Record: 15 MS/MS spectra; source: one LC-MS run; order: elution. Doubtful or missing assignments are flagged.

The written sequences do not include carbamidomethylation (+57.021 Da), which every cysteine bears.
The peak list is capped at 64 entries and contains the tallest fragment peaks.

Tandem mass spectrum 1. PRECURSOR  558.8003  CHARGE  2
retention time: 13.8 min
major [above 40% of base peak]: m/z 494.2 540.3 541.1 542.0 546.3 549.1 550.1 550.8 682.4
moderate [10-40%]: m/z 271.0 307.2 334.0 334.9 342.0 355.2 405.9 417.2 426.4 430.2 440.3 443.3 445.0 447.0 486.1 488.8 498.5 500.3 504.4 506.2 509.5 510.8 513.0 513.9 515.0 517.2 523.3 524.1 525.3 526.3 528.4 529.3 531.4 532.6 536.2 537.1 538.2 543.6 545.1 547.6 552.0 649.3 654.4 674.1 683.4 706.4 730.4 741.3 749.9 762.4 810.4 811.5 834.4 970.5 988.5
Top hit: RVVAQQQCK
Confidence: 40%
Other possibilities: something else, 60%
Matched peaks:
307.2  y2
355.2  b3
417.2  y3-H2O
546.3  y4-NH3
550.1  prec-H2O^2
550.8  prec-NH3^2
682.4  b6
683.4  b6 M+1
762.4  y6
810.4  b7
811.5  b7 M+1
970.5  b8

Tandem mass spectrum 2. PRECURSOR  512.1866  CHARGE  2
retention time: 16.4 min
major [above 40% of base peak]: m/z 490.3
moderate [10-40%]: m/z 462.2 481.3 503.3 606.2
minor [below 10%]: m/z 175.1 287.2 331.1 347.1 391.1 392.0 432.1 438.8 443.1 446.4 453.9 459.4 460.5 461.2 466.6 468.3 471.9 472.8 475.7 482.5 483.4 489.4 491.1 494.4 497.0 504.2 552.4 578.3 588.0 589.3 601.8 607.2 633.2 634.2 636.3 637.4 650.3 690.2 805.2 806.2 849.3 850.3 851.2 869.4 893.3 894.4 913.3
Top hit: CDDEDVDR
Confidence: 45%
Other possibilities: something else, 55%
Matched peaks:
175.1  y1
391.1  b3
392.0  b3 M+1
503.3  prec-H2O^2
633.2  y5
634.2  y5 M+1
849.3  b7

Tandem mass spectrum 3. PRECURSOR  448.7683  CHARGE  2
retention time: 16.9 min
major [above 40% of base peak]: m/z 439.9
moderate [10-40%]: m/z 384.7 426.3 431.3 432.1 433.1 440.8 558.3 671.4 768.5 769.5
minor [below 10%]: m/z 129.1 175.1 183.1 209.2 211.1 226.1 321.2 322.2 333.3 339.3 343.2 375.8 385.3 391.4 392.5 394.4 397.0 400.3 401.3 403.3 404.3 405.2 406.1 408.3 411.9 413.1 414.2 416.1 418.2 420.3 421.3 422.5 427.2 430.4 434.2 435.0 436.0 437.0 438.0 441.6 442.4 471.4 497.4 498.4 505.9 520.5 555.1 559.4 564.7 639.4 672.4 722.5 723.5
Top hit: KPLSAPGAR
Confidence: 90%
Calculated monoisotopic mass: 895.5240 Da; Bonds covered: 6 of 8; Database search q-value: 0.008; From protein: NADH-quinone oxidoreductase subunit H (nuoH, P9WIX1); Organism: Mycobacterium tuberculosis
Matched peaks:
175.1  y1
209.2  b2-NH3
226.1  b2
321.2  b3-H2O
339.3  b3
384.7  y8^2
400.3  y4
401.3  y4 M+1
408.3  b4-H2O
426.3  b4
427.2  b4 M+1
439.9  prec-H2O^2
471.4  y5
497.4  b5
558.3  y6
559.4  y6 M+1
671.4  y7
672.4  y7 M+1
768.5  y8
769.5  y8 M+1

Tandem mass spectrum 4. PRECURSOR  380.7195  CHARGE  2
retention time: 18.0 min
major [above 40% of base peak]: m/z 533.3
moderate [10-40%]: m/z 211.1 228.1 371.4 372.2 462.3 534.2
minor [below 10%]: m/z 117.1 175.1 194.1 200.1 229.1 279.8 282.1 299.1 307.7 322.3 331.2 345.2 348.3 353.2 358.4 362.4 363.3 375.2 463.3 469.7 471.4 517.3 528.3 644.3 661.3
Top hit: VQASSLR
Confidence: 85%
Other possibilities: something else, 15%
Calculated monoisotopic mass: 759.4239 Da; Bonds covered: 5 of 6; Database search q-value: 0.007; From protein: ATP synthase subunit b (atpF, P9WPV5); Organism: Mycobacterium tuberculosis
Matched peaks:
175.1  y1
211.1  b2-NH3
228.1  b2
299.1  b3
322.3  y6-H2O^2
331.2  y6^2
371.4  prec-H2O^2
375.2  y3
462.3  y4
463.3  y4 M+1
533.3  y5
534.2  y5 M+1
644.3  y6-NH3
661.3  y6

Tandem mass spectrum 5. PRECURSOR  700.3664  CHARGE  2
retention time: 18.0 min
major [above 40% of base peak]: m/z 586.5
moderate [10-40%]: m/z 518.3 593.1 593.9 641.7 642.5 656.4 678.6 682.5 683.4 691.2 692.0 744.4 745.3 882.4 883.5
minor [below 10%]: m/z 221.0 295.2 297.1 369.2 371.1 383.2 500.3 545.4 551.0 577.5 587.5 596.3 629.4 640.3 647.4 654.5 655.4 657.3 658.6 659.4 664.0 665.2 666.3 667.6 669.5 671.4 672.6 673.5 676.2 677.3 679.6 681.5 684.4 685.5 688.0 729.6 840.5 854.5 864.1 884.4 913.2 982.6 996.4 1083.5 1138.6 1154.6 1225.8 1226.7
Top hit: VEATVRPENAASR
Confidence: 99%
Calculated monoisotopic mass: 1398.7215 Da; Bonds covered: 7 of 12; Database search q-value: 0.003
Matched peaks:
383.2  b4-H2O
518.3  y5
577.5  y11-H2O^2
586.5  y11^2
629.4  y6-H2O
647.4  y6
656.4  b6
657.3  b6 M+1
691.2  prec-H2O^2
744.4  y7
745.3  y7 M+1
854.5  a8
882.4  b8
982.6  y9-NH3
996.4  b9
1083.5  y10-NH3
1138.6  b11
1154.6  y11-NH3
1225.8  b12
1226.7  b12 M+1

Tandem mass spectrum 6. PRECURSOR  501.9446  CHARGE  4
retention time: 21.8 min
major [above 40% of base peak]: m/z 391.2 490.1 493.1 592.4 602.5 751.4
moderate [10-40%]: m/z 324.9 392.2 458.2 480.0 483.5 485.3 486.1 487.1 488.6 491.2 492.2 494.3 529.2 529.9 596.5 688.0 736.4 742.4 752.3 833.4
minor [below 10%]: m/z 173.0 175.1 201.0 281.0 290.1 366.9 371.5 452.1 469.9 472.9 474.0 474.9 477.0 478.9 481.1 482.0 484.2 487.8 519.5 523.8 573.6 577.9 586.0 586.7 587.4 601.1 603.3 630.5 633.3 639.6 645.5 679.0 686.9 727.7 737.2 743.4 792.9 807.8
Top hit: no confident match

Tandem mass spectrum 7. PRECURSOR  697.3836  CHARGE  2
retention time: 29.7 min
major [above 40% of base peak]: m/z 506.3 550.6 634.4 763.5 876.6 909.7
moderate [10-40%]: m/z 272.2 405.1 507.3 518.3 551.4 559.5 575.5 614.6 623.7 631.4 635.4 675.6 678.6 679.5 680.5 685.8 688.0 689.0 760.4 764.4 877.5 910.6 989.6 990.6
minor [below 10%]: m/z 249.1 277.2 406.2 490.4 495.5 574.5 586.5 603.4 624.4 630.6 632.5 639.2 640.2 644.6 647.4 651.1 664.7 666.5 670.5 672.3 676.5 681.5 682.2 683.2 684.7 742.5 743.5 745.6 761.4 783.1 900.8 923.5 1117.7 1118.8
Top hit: FEQLLEKPFSR
Confidence: 90%
Calculated monoisotopic mass: 1392.7402 Da; Bonds covered: 6 of 10; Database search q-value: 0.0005; From protein: Protein DipZ (dipZ, P9WG63); Organism: Mycobacterium tuberculosis
Matched peaks:
249.1  a2
277.2  b2
405.1  b3
406.2  b3 M+1
490.4  a4
495.5  y8^2
506.3  y4
507.3  y4 M+1
518.3  b4
550.6  y9-H2O^2
559.5  y9^2
603.4  a5
631.4  b5
632.5  b5 M+1
634.4  y5
635.4  y5 M+1
742.5  b6-H2O
743.5  b6-NH3
760.4  b6
761.4  b6 M+1
763.5  y6
764.4  y6 M+1
876.6  y7
877.5  y7 M+1
989.6  y8
990.6  y8 M+1
1117.7  y9
1118.8  y9 M+1

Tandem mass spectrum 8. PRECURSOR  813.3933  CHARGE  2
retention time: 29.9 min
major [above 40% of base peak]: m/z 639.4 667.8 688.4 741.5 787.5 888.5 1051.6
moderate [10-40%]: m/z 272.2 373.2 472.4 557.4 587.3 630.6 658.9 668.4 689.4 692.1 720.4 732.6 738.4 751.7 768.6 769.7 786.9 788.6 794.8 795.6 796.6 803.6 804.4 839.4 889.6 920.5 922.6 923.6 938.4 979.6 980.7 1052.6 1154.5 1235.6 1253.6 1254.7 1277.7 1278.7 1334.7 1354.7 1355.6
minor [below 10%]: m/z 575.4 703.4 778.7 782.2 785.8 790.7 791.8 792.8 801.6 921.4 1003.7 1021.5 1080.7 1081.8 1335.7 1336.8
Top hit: SGFGPEYTVTDVTPR
Confidence: 99%
Calculated monoisotopic mass: 1624.7733 Da; Bonds covered: 11 of 14; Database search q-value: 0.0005
Matched peaks:
272.2  y2
373.2  y3
472.4  y4
557.4  b6-H2O
575.4  b6
587.3  y5
639.4  y11^2
667.8  y12^2
688.4  y6
689.4  y6 M+1
720.4  b7-H2O
738.4  b7
741.5  y13^2
787.5  y7
788.6  y7 M+1
804.4  prec-H2O^2
839.4  b8
888.5  y8
889.6  y8 M+1
920.5  b9-H2O
921.4  b9-H2O M+1
938.4  b9
1021.5  b10-H2O
1051.6  y9
1052.6  y9 M+1
1154.5  b11
1235.6  b12-H2O
1253.6  b12
1254.7  b12 M+1
1277.7  y11
1278.7  y11 M+1
1334.7  y12
1335.7  y12 M+1
1354.7  b13
1355.6  b13 M+1

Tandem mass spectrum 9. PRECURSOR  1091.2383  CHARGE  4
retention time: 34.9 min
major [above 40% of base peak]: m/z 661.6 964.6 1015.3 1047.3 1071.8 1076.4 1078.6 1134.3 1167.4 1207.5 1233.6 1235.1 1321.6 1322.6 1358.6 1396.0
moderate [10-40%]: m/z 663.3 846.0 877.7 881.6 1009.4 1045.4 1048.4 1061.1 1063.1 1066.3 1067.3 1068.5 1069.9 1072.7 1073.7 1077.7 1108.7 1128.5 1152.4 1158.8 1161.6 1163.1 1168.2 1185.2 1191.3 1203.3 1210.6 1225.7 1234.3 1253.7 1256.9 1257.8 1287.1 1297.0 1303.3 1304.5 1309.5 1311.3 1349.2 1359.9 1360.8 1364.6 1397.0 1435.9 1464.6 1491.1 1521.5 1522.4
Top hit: unidentified

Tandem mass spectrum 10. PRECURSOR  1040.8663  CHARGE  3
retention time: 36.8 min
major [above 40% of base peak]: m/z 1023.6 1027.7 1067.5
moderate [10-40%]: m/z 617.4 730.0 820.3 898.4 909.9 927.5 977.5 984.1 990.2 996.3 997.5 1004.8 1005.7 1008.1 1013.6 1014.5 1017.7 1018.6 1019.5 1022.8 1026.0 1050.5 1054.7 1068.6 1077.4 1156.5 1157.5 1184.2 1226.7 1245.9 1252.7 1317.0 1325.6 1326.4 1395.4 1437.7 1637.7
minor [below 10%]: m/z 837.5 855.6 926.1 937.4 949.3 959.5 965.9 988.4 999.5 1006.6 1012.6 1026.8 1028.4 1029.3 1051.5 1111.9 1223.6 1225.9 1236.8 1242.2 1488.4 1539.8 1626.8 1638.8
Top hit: ENNLPADTLVPVDAVTGSGSGLDPAISVVNAK
Confidence: 90%
Calculated monoisotopic mass: 3119.5986 Da; Bonds covered: 9 of 31; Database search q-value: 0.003; From protein: Potassium-transporting ATPase KdpC subunit (kdpC, P9WKF1); Organism: Mycobacterium tuberculosis
Matched peaks:
617.4  y6
898.4  y9
926.1  b19^2
1013.6  y10
1014.5  y10 M+1
1027.7  y22^2
1050.5  b10-NH3
1051.5  b10-NH3 M+1
1054.7  b22^2
1067.5  b10
1068.6  b10 M+1
1077.4  y23^2
1111.9  b23^2
1184.2  y25^2
1252.7  b26^2 or y13-H2O
1325.6  y28^2
1395.4  b29^2

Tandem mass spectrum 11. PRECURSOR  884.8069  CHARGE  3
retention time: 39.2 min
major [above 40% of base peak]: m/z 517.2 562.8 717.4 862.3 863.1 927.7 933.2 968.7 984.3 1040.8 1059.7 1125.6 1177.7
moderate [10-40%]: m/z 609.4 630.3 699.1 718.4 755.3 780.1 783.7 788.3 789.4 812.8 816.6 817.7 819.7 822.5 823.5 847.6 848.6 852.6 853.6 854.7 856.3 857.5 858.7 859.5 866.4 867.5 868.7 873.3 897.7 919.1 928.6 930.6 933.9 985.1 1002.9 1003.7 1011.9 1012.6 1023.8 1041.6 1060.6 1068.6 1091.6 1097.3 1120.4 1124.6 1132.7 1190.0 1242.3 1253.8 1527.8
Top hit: AVQPVLLEIDRETEEAAASLGANGAK
Confidence: 90%
Calculated monoisotopic mass: 2651.3766 Da; Bonds covered: 12 of 25; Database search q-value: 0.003; From protein: Sulfate transport system permease protein CysT (cysT, A0A045I782); Organism: Mycobacterium tuberculosis
Matched peaks:
517.2  y6
630.3  y7
717.4  y8
718.4  y8 M+1
788.3  y9
789.4  y9 M+1
859.5  y10
862.3  b15^2
897.7  b16^2
930.6  y11
933.2  b17^2
968.7  b18^2
1011.9  b19^2
1059.7  y12
1068.6  b20^2
1097.3  b21^2
1132.7  b22^2
1177.7  y23^2
1190.0  b23^2
1253.8  b25^2

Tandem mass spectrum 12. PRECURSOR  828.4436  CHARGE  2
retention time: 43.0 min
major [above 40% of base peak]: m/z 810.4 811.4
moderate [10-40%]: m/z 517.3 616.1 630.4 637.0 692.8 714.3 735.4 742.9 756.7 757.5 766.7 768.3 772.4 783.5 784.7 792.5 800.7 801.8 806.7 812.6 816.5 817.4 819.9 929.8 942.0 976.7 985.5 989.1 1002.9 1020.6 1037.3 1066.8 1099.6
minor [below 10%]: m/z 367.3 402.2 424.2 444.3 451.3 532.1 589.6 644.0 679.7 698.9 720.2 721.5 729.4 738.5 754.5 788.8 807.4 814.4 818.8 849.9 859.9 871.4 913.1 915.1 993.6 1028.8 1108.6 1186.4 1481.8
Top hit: none found

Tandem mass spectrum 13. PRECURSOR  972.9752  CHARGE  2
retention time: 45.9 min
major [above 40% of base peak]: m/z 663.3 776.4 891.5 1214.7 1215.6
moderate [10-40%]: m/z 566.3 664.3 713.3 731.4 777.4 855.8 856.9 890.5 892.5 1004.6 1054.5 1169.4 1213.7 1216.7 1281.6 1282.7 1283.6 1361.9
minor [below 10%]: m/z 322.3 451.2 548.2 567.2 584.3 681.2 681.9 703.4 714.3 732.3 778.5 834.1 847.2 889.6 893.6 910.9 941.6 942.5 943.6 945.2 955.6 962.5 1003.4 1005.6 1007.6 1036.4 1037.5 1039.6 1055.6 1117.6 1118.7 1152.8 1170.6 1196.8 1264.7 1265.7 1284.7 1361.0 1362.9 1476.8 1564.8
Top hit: no confident match

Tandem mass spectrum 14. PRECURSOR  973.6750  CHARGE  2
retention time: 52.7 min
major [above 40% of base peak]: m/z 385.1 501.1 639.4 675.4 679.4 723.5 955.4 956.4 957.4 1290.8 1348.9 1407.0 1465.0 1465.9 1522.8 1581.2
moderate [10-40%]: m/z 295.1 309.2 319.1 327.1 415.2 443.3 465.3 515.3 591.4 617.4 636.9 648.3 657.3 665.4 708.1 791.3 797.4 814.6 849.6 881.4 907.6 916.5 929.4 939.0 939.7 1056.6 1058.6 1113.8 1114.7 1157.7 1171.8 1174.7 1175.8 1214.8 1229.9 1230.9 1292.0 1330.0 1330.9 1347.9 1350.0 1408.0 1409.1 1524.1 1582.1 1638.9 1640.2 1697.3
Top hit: unknown

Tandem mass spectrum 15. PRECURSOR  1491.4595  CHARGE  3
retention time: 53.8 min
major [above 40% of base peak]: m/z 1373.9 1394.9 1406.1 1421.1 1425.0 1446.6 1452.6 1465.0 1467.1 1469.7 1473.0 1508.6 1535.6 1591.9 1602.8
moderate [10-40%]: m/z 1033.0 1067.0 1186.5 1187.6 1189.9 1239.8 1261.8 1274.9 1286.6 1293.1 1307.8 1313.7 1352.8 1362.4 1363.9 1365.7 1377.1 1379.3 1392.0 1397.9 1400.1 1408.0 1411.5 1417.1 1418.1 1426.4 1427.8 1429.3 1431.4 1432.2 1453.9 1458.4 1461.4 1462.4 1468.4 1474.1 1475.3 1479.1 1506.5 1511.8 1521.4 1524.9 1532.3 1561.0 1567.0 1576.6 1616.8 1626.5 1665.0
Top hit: no reliable match

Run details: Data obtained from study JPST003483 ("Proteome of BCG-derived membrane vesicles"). The sample comes from Mycobacterium tuberculosis variant bovis BCG. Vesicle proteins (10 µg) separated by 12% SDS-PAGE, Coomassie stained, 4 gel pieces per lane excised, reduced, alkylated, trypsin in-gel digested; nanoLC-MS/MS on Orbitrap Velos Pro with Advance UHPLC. Experimental condition: strain: BCG; material: membrane vesicles; extract: SDS-PAGE in-gel tryptic digest. Protein cleavage by trypsin. Acquisition was done on LTQ Orbitrap Velos Pro. Fragments were measured at unit resolution, so match them within 0.5 m/z.